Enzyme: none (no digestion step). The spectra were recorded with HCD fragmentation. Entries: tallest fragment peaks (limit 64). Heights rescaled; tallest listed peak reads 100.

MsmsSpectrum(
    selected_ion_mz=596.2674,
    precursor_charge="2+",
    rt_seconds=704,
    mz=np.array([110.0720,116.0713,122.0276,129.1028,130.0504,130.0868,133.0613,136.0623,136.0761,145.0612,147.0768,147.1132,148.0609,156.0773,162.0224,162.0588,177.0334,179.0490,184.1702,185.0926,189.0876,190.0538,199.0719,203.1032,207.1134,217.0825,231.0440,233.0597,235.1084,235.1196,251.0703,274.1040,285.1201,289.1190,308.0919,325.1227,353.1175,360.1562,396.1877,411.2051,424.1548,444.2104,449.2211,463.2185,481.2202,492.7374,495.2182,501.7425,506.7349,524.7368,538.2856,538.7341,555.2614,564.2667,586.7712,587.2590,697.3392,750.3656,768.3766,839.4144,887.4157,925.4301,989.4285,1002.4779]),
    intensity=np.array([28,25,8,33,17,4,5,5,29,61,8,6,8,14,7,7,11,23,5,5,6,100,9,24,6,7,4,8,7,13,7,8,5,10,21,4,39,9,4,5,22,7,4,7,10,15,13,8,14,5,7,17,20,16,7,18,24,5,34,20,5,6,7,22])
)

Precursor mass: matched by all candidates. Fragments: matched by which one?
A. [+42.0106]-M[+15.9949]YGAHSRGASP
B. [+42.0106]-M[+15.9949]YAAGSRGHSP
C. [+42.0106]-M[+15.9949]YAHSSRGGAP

B ([+42.0106]-M[+15.9949]YAAGSRGHSP).

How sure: secure
Fragment ions: 190.0538 b1 | 145.0612 internal GS | 353.1175 b2 | 768.3766 y8 | 136.0761 immonium Y | 110.0720 immonium H | 116.0713 y1 | 203.1032 y2 | 697.3392 y7 | 1002.4779 y10 | 424.1548 b3 | 839.4144 y9 | 587.2590 precursor-H2O^2+ | 538.7341 b10^2+ | 564.2667 precursor-CH4SO^2+ | 492.7374 y10-H2O^2+ | 495.2182 b9^2+ | 289.1190 b2-CH4SO | 360.1562 b3-CH4SO | 501.7425 y10^2+ | 162.0588 a1 | 989.4285 b9 | 235.1084 internal YA | 207.1134 internal YA-CO | 925.4301 b9-CH4SO | 750.3656 y8-H2O | 185.0926 y2-H2O | 411.2051 y9-H2O^2+ | 325.1227 a2